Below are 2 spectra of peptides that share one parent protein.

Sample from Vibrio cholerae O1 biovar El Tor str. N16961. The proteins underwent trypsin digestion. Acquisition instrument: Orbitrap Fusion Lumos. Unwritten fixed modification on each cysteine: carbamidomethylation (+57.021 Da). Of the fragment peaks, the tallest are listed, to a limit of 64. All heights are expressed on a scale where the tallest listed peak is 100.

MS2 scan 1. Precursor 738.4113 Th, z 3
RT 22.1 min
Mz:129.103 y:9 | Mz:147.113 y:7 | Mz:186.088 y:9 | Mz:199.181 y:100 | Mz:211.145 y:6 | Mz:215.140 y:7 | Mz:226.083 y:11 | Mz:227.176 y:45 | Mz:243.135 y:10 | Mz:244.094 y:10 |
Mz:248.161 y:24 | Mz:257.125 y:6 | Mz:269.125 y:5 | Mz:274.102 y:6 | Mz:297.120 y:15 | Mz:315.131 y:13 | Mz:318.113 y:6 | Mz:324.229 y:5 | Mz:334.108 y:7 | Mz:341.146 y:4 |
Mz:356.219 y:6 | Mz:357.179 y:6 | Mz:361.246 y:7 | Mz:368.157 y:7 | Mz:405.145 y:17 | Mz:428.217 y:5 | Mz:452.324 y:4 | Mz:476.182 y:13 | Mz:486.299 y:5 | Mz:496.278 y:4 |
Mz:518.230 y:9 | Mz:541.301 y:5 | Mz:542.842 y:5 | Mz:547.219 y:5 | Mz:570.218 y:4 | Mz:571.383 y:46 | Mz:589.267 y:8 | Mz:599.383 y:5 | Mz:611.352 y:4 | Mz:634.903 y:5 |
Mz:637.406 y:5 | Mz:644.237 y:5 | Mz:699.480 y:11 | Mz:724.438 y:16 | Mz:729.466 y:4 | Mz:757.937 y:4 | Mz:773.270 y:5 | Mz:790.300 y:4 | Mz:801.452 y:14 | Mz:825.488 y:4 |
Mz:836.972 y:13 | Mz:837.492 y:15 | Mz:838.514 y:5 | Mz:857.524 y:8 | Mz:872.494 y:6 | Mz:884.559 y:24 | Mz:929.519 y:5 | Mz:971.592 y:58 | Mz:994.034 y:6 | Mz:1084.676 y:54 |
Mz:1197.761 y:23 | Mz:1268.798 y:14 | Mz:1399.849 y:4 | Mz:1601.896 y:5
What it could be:
1. LLENAASDMAIISGQKPLITK 0.99
What each peak is: a2 at 199.181, y9 at 971.592, y10 at 1084.676, y5 at 571.383, b2 at 227.176, y2 at 248.161, y8 at 884.559, y11 at 1197.761, int. ASDM at 405.145, int. ENA-H2O at 297.120, y12 at 1268.798, y15++ at 801.452, y16++ at 836.972, int. ENA at 315.131, y6 at 699.480, int. EN-H2O at 226.083, int. EN at 244.094, int. LE at 243.135, y1-H2O at 129.103, int. NA at 186.088, y1 at 147.113, int. IT at 215.140, y3 at 361.246, int. SDM at 334.108, int. DMA at 318.113, y19++ at 994.034, y17++ at 872.494, int. ASD at 274.102, b3 at 356.219, int. PL at 211.145, int. NAA at 257.125, int. LEN at 357.179, y10++ at 542.842, b5 at 541.301, int. LENA at 428.217, int. PLI at 324.229, y18++ at 929.519, y9++ at 486.299, y12++ at 634.903, y15 at 1601.896, y11++ at 599.383, int. KPLI at 452.324, y14++ at 757.937, y13 at 1399.849

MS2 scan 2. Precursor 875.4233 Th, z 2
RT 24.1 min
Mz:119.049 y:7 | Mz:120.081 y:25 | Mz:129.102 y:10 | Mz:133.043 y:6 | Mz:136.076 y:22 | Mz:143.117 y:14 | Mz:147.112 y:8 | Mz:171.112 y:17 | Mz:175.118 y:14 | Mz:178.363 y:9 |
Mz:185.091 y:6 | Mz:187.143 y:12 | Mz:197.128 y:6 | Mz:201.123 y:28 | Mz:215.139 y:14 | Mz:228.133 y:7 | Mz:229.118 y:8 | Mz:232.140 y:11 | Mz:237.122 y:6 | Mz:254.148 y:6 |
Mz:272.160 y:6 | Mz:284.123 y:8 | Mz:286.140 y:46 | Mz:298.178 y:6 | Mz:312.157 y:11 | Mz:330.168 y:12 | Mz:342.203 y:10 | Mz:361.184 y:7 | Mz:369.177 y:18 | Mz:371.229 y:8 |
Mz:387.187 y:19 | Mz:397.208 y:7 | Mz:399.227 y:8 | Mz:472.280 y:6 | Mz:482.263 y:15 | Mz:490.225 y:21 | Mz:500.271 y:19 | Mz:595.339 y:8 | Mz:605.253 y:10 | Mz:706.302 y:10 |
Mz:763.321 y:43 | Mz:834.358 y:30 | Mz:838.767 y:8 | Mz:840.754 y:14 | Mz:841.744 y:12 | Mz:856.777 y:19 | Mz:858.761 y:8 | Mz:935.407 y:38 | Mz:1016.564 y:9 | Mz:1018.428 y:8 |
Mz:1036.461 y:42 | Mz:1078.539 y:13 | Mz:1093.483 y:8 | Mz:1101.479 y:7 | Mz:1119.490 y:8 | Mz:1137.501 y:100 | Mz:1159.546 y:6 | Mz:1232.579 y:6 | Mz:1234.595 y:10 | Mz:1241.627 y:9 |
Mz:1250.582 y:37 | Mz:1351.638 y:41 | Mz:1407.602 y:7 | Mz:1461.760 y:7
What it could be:
1. GLDITITTTAGTDEEGR 0.90
What each peak is: y11 at 1137.501, b3 at 286.140, y7 at 763.321, y10 at 1036.461, y13 at 1351.638, y9 at 935.407, y12 at 1250.582, y8 at 834.358, int. LD-CO at 201.123, y4 at 490.225, b5 at 500.271, b2 at 171.112, b5-H2O at 482.263, a2 at 143.117, int. IT at 215.139, y1 at 175.118, int. DIT at 330.168, int. IT-CO at 187.143, y2 at 232.140, int. DIT-H2O at 312.157, y5 at 605.253, y6 at 706.302, int. LDI at 342.203, b4 at 399.227, a4 at 371.229, b6-H2O at 595.339, int. LD at 229.118, y11-H2O at 1119.490, y3 at 361.184, a5 at 472.280, y12-H2O at 1232.579, int. IT-H2O at 197.128

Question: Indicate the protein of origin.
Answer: Large ribosomal subunit protein uL5 (rplE, Q9KNZ6).

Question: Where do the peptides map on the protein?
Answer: LLENAASDMAIISGQKPLITK (49-69), GLDITITTTAGTDEEGR (151-167).

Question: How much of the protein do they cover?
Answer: Coverage 21% (38/179 residues).